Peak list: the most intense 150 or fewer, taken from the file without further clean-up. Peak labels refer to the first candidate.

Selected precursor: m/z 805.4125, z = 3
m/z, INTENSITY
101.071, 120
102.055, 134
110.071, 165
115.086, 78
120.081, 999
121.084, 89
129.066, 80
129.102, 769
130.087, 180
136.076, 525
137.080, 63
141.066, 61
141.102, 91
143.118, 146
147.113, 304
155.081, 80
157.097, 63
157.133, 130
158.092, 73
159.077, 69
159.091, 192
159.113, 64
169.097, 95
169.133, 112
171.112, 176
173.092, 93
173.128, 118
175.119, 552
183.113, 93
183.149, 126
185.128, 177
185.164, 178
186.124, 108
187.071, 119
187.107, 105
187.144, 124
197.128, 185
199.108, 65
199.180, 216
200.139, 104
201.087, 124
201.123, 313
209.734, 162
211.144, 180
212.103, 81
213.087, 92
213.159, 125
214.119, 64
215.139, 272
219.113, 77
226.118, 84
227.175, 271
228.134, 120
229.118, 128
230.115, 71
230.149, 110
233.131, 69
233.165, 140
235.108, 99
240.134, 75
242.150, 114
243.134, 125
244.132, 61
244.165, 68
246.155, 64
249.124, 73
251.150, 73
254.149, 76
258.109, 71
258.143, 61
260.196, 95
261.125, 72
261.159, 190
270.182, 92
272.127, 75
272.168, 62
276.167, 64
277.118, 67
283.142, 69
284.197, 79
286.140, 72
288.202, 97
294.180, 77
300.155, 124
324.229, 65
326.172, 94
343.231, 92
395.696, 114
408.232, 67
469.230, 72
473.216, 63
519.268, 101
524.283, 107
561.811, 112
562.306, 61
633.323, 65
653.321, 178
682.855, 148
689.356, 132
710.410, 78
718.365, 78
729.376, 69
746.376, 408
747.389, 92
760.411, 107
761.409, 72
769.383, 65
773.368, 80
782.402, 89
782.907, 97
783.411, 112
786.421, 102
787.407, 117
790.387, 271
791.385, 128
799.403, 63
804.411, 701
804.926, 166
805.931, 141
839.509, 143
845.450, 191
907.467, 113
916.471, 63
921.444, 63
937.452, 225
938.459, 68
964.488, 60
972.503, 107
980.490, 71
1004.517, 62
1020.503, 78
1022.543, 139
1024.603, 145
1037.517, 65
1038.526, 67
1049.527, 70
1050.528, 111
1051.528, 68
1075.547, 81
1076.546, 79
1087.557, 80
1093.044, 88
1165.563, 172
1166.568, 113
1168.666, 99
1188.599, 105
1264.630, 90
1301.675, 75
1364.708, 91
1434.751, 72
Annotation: y1+ +R 175.119, y4+ +YSV 524.283, y5+ +Q[+0.9840] 653.321, y6+ +H 790.387, y6++ 395.696, y7+ +F 937.452, y7++ 469.230, y8+ +I 1050.528, y9+ +N[+0.9840] 1165.563, y10+ +V 1264.630, y11++ +I 689.356, y12+ +G 1434.751, y13++ +E 782.402, y15++ +HL 907.467, y18++ +LEE 1093.044, b2+ +TK 230.149, b3+ +L 343.231, b8+ 980.490, b9+ +G 1037.517, b9++ 519.268, b12+ +IVN[+0.9840] 1364.708, b12++ 682.855, y1-NH3+ 158.092, y6-NH3+ 773.368, b9-NH3+ 1020.503, parent-H2O+++ 799.403, int. GIV 270.182, int. LEG 300.155, Imm-E 102.055, Imm-H 110.071, Imm-F 120.081, Imm-Y 136.076, Imm-F isotope 121.084, Imm-Y isotope 137.080, y13++ isotope 782.907, y13++ 2nd isotope 783.411, y6+ isotope 791.385, y7+ isotope 938.459, b9+ isotope 1038.526, y8+ isotope 1051.528, y9+ isotope 1166.568
Putative IDs: {"TKLEEHLEGIVN[+0.9840]IFHQ[+0.9840]YSVR": "firm, 99%"}
Elemental formula: C109H168N28O34
Bond coverage: 14 of 19
Neutral mass: 2413.216 Da
Stretches of unproven order: T1-K2, H6-L7, Y17-V19

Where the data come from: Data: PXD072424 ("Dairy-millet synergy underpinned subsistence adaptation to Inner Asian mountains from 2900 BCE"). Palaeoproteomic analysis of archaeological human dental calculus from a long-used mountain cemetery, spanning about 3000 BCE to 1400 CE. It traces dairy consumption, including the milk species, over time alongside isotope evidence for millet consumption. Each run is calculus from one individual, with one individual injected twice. Recorded for this sample: organism: Homo sapiens; material: dental calculus; extract: EDTA demineralization, FASP tryptic digest. The digest was prepared with trypsin. MS used: Q Exactive HF.